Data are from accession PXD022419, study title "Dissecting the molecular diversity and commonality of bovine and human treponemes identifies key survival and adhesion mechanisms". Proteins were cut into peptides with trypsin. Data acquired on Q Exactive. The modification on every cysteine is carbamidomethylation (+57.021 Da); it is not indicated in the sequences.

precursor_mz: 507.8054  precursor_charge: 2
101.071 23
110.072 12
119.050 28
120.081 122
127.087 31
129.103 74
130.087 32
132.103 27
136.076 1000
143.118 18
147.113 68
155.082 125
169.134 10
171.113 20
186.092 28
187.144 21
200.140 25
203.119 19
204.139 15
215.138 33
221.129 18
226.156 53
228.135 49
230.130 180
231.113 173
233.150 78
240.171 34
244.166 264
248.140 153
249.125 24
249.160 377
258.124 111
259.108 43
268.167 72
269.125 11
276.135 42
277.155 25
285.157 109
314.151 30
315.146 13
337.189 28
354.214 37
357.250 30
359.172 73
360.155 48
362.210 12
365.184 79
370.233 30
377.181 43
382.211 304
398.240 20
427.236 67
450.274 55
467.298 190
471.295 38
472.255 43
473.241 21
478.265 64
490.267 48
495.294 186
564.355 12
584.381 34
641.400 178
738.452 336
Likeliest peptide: YLPGINLPK
ID confidence: firm
Modifications: none
Chemical formula: C49H79N11O12
Calculated mass: 1013.5910 Da
Error: +5.2 ppm
Cleavages seen: 7 of 8
From protein: Glycerol-3-phosphate dehydrogenase [NAD(P)+] (gpsA, A0A0B7GXJ9)
Position in protein: 49-57
Observed mass: 1013.596 Da
Fragment ions:
- 136.08: imm Y
- 249.16: a2
- 738.45: y7
- 382.21: int PGIN
- 244.17: y2
- 495.29: int PGINL
- 641.40: y6
- 155.08: int PG
- 285.16: int GIN
- 129.10: y1-H2O
- 268.17: int LPG
- 147.11: y1
- 226.16: y2-H2O
- 228.14: int IN
- 471.30: y4
- 584.38: y5
- 130.09: y1-NH3
- 127.09: int PG-CO
- 357.25: y3
- 277.16: b2
- 200.14: int IN-CO
- 171.11: int GI
- 398.24: int GINL
- 143.12: int GI-CO